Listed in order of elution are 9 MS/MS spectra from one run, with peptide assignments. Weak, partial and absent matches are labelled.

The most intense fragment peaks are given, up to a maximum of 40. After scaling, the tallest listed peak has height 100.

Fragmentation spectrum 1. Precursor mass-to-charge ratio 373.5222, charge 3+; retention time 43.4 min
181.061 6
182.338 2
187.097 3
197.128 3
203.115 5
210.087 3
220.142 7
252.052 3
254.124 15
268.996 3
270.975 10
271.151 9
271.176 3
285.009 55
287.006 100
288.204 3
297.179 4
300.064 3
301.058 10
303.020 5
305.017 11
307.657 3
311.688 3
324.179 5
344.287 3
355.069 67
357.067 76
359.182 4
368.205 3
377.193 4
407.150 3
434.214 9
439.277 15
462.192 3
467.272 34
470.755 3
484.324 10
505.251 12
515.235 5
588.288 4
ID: NRPVM[+15.9949]AGW[+15.9949]R [75%] or another sequence or form [25%]
Peaks accounted for:
377.19	y2+
434.21	y3+
505.25	y4+
271.15	b2+
368.21	b3+
467.27	b4+
307.66	b5++
359.18	y2-H2O+
588.29	y5-CH4SO+
254.12	b2-NH3+
439.28	a4+

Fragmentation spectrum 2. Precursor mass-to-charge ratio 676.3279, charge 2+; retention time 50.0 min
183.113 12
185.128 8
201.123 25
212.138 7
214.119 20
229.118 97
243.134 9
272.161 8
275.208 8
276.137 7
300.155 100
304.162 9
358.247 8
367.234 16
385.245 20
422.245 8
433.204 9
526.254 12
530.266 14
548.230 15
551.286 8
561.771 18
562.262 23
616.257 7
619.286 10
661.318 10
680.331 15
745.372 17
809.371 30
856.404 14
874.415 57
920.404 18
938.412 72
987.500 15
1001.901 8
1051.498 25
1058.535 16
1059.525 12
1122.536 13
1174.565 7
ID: LDAIEEEEM[+15.9949]KK selected as M+1 [99%]
Peaks accounted for:
275.21	y2+
422.25	y3+
551.29	y4+
680.33	y5+
809.37	y6+
938.41	y7+
1051.50	y8+
526.25	y8++
1122.54	y9+
561.77	y9++
619.29	y10++
229.12	b2+
300.16	b3+
358.25	y3-CH4SO+
745.37	y6-CH4SO+
874.42	y7-CH4SO+
920.40	y7-H2O+
987.50	y8-CH4SO+
1058.54	y9-CH4SO+
201.12	a2+
272.16	a3+
185.13	int(AI)
243.13	int(IE)
276.14	int(M[+15.9949]K)

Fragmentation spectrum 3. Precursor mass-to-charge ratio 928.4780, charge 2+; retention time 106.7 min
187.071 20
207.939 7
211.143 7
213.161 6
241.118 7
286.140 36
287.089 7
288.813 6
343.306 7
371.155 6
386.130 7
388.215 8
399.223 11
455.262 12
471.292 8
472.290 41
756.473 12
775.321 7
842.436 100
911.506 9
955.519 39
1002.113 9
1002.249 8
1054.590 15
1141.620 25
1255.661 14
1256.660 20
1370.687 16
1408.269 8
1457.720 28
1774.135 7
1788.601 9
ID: DAVLSN[+0.9840]NSVLPSGEPVTR [70%] or DAVLSNN[+0.9840]SVLPSGEPVTR [20%]
The site of the modification is ambiguous.
Peaks accounted for, taking the likeliest candidate:
472.29	y4+
842.44	y8+
955.52	y9+
1054.59	y10+
1141.62	y11+
1255.66	y12+
1370.69	y13+
1457.72	y14+
187.07	b2+
286.14	b3+
399.22	b4+
455.26	y4-NH3+
211.14	int(LP)
213.16	int(VL)
371.16	int(PSGE)
1256.66	y12+ iso1

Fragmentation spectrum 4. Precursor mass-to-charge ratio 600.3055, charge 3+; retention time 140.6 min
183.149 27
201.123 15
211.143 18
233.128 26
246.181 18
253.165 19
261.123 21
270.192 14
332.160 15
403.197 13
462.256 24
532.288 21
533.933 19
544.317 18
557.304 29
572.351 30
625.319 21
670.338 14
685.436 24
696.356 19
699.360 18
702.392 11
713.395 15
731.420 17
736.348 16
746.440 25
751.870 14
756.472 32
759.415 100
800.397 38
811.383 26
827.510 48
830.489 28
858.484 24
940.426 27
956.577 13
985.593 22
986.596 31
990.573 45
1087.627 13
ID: FRLDLGGVEDAYSEVK selected as M+1 [99%]
Peaks accounted for:
246.18	y2+
462.26	y4+
625.32	y5+
696.36	y6+
811.38	y7+
940.43	y8+
532.29	b4+
702.39	b6+
759.42	b7+
858.48	b8+
731.42	a7+
830.49	a8+

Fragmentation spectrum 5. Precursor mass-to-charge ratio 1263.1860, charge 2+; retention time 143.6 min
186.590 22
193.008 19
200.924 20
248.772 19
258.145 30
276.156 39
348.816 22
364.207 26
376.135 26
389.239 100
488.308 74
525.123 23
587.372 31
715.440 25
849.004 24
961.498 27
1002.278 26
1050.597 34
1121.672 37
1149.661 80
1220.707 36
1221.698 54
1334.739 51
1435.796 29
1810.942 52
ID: ALEEPLRQIVANTGTTDGAVVLEK selected as M+1 [90%]
Peaks accounted for:
276.16	y2+
389.24	y3+
488.31	y4+
587.37	y5+
715.44	y7+
1050.60	b9+
1149.66	b10+
1220.71	b11+
1334.74	b12+
1435.80	b13+
258.15	y2-H2O+
1121.67	a10+

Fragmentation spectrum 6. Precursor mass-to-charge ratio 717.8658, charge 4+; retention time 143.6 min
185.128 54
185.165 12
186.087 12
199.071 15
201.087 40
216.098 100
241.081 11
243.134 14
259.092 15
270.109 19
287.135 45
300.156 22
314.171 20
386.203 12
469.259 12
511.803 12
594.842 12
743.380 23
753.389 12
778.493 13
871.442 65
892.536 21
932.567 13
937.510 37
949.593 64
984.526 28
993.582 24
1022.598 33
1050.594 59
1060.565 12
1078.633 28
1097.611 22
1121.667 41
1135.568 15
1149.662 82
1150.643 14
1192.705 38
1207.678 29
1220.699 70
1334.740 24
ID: unidentified

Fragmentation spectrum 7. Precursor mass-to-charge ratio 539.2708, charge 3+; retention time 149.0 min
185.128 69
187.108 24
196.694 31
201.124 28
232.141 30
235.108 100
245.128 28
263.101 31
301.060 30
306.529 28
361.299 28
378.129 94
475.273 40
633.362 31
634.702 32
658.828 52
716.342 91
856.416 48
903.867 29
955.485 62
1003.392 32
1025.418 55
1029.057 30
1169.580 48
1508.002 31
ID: AIDFDVVSNPEFLK with a sodium ion in place of a proton (+21.982 Da); the site is not settled [40%] or another sequence or form [60%]
Peaks accounted for:
856.42	y7+
955.49	y8+
1169.58	y10+
658.83	y11++
716.34	y12++
185.13	b2+
378.13	int(DFD)

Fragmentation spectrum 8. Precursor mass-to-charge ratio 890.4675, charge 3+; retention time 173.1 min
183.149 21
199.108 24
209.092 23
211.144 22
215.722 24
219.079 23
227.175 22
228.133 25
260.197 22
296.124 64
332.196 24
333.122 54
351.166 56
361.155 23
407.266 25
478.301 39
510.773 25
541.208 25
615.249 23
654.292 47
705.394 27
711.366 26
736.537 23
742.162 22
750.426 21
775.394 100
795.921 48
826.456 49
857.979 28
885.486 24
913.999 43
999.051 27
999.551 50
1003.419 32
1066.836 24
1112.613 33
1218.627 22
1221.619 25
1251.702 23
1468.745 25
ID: EPSMNLGLGSAFGRPPHLVTEAFLK selected as M+1 [90%]
Peaks accounted for:
260.20	y2+
407.27	y3+
478.30	y4+
1251.70	y11+
885.49	y16++
914.00	y17++
999.05	y19++
1112.61	y21++
209.09	b2-H2O+
296.12	b3-H2O+
541.21	b5-H2O+
654.29	b6-H2O+
199.11	a2+
228.13	int(GLG)
332.20	int(AFL)
333.12	int(SMN)
999.55	y19++ iso1

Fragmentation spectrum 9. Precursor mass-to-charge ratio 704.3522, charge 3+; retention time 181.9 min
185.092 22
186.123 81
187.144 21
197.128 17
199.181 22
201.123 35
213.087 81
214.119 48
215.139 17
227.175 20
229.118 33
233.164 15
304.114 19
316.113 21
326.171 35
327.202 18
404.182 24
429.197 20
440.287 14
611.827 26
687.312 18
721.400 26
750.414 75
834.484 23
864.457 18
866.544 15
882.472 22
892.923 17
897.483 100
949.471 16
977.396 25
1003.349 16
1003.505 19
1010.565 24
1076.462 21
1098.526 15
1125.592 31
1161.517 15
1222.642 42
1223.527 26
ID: NVLLVDDMIDTAGTIVNAAK + a potassium ion in place of a proton (+37.956 Da) (site open) [35%] or another sequence or form [65%]
Peaks accounted for:
1098.53	y11+
892.92	y17++
949.47	y18++
214.12	b2+
327.20	b3+
440.29	b4+
201.12	y2-NH3+
186.12	a2+

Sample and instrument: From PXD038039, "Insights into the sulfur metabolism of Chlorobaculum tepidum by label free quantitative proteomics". This one is from Chlorobaculum tepidum TLS. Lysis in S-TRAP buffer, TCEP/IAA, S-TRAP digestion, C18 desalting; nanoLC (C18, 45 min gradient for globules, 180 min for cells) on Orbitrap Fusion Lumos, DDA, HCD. Conditions of this sample: material: whole cell lysate; time: 40 hours post incubation. Proteolytic enzyme: trypsin. Ion dissociation was performed by HCD.